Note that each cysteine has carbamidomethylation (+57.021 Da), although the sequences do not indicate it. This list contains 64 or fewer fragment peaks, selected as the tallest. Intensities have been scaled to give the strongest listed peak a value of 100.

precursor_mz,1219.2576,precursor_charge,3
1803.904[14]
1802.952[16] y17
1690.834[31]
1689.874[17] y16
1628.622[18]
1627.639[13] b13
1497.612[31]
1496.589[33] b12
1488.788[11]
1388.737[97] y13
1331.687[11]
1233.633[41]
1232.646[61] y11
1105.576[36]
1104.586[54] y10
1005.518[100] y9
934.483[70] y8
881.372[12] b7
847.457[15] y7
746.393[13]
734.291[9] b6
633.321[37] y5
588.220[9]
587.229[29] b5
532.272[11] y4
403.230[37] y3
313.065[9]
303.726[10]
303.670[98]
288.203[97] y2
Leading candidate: NVDEEFFEDLEEMLILSDVGVQVASTLTEDLR, probability 0.99
PTMs: none
Molecular formula: C159H251N37O59S
Calculated mass: 3654.7499 Da
Error: +0.3 ppm
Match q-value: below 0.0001
Protein: Signal recognition particle receptor FtsY (ftsY, Q8CWX8)
Species: Streptococcus mutans
Residues the ladder does not order: N1-E5, E8-E12, S17-V19, G20-V21, T26-L27, L31-R32

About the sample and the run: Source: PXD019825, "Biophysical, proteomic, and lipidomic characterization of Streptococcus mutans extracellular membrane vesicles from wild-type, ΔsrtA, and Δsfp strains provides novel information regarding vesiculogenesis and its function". The sample under study is from Streptococcus mutans serotype C. The protease used was trypsin. Data acquired on Q Exactive HF.